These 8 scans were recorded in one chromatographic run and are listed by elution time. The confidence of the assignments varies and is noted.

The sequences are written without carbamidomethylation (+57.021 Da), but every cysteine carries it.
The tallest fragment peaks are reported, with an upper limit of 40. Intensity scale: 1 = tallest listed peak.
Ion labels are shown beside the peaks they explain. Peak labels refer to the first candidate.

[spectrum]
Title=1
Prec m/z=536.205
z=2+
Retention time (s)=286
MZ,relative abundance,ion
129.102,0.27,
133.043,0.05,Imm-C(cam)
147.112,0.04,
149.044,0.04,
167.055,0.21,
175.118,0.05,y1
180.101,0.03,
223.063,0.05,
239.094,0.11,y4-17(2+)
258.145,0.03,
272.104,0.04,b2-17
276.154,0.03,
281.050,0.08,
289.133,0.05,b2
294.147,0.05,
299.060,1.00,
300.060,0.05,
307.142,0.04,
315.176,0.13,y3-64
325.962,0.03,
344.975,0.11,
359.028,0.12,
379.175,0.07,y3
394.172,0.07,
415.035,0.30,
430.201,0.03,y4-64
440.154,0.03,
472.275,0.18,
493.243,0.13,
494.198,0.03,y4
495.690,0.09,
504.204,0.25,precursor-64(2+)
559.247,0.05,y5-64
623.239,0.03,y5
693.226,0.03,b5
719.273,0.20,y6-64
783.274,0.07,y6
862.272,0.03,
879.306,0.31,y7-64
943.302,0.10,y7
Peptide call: KCCEDGM(ox)R, fairly high
Elemental formula: C38H66N14O16S3 | Intensity explained: 34%

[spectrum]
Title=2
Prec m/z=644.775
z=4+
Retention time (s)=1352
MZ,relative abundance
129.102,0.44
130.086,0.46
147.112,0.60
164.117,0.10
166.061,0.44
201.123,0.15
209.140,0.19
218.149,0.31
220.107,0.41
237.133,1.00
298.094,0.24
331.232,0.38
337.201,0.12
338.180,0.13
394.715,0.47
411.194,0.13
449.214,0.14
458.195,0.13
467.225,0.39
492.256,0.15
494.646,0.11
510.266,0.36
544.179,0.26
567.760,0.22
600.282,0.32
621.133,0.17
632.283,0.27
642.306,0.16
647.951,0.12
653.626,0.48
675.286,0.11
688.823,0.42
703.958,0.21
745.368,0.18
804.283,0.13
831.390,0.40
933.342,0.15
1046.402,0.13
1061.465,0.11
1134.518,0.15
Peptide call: none found

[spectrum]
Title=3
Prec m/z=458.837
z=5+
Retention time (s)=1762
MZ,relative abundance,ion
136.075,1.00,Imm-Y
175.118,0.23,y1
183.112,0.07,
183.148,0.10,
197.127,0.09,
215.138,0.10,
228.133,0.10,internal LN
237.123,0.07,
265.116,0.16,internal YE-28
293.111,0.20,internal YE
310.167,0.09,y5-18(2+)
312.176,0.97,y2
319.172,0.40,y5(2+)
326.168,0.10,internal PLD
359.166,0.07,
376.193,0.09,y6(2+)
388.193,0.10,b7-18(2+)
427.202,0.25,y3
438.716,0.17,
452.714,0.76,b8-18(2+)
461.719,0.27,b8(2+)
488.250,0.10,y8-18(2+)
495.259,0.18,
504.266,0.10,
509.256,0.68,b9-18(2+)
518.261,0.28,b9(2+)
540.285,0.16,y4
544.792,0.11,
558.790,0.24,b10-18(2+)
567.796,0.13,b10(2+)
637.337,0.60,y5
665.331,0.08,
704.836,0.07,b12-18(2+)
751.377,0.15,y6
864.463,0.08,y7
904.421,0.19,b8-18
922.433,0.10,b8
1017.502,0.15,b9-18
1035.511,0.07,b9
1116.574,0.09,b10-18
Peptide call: EGAIHREELVYELNPLDHR, high
Elemental formula: C100H156N30O32 | Intensity explained: 87%

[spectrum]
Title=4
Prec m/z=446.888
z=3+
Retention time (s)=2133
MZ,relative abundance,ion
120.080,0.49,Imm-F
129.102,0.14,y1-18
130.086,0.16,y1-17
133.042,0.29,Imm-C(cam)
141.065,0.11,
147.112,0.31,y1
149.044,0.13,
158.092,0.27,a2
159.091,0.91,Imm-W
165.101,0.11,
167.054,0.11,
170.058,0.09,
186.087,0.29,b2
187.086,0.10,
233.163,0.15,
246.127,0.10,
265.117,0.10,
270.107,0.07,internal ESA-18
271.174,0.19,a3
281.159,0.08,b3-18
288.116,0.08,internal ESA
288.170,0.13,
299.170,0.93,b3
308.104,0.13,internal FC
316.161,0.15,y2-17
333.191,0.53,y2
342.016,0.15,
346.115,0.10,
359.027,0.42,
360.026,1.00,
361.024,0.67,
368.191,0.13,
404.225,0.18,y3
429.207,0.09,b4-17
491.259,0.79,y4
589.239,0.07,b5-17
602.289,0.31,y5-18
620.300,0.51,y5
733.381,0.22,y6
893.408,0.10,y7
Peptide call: NALFCLESAWK, high
Elemental formula: C61H91N15O17S | Intensity explained: 67%

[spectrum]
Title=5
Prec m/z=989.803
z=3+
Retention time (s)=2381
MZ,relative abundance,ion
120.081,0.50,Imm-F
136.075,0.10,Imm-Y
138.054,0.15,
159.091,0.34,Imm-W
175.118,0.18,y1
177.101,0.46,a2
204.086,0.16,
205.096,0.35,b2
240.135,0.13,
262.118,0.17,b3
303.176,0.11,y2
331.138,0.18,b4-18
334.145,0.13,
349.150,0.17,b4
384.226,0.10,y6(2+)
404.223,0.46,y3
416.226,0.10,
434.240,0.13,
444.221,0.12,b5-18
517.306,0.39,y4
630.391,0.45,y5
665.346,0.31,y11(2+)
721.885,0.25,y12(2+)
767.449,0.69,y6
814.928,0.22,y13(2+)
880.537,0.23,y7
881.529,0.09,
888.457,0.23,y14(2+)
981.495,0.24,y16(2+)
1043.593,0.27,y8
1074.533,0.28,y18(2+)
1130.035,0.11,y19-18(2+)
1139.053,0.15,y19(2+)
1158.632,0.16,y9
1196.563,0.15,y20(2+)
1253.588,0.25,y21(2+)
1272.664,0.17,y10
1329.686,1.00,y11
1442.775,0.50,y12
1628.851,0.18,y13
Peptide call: GFGSLNDEGEGEFWLGNDYLHLLTQR, high
Elemental formula: C133H191N35O43 | Intensity explained: 91%

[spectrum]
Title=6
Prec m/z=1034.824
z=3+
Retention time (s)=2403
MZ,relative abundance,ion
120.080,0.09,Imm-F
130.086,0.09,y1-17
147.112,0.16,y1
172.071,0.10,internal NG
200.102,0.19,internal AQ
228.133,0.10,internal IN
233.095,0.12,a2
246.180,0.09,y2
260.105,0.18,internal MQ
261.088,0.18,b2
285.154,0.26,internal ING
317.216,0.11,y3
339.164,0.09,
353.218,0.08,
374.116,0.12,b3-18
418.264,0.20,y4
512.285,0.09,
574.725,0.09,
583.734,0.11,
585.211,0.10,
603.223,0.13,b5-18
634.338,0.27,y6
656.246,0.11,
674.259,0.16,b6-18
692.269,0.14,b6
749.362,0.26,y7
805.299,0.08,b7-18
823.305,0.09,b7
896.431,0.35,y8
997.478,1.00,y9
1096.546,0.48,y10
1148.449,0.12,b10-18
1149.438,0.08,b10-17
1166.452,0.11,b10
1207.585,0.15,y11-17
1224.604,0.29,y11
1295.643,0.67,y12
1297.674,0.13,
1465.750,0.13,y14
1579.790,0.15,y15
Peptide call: EMMQTAMQNTMLINGIAQVTFDSETAVK, high
Elemental formula: C130H216N34O45S4 | Intensity explained: 89%

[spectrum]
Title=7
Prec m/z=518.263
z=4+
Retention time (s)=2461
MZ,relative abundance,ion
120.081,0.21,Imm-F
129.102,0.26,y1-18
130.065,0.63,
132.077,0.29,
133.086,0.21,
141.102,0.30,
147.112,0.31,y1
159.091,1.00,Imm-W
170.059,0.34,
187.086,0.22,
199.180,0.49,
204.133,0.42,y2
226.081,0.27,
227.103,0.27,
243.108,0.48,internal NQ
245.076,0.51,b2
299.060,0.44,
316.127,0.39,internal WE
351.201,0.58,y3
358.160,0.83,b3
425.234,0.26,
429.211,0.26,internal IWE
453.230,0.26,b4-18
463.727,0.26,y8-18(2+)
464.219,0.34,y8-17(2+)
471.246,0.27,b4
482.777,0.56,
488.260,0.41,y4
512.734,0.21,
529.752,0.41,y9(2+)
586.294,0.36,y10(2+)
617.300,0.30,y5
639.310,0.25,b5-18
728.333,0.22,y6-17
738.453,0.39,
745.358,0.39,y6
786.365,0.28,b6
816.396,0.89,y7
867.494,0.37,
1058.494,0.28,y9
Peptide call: EDLIWELLNQAQEHFGK, high
Elemental formula: C94H140N24O29 | Intensity explained: 66%

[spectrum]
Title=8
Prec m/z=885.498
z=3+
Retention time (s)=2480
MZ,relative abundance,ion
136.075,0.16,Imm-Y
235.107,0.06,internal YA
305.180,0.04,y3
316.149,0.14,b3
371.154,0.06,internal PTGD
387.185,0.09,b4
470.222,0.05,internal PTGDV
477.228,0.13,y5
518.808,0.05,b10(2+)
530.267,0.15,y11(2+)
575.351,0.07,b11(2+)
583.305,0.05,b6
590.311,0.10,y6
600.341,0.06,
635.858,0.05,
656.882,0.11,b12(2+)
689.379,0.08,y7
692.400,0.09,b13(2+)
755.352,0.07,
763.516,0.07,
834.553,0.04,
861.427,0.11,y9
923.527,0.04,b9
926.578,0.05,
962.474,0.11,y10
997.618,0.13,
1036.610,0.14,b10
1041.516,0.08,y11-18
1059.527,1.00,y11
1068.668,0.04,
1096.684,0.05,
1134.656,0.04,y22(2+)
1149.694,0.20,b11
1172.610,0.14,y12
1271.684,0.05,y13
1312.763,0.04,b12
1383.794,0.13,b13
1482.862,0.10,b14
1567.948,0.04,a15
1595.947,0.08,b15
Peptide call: SDIAPVARLLIYAVLPTGDVIGDSAK, high
Elemental formula: C120H200N30O37 | Intensity explained: 87%

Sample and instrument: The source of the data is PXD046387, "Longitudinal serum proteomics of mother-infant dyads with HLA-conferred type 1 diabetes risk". The sample under study is from Homo sapiens. Serum proteomes were profiled longitudinally in mother-infant dyads with HLA-conferred type 1 diabetes susceptibility, where infants were weaned to extensively hydrolyzed or regular infant formula. Maternal samples were taken in pregnancy, at delivery and postpartum, and infant samples from cord blood onward, to study feeding effects, dyad correlations and perinatal and age-related changes. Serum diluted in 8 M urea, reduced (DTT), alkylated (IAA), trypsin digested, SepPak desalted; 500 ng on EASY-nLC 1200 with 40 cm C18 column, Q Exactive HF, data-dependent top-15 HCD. Sample details: material: cord blood serum; clinical group: HLA-conferred type 1 diabetes risk; time: birth. Digest: trypsin. Recorded with HCD fragmentation (instrument: Q Exactive HF).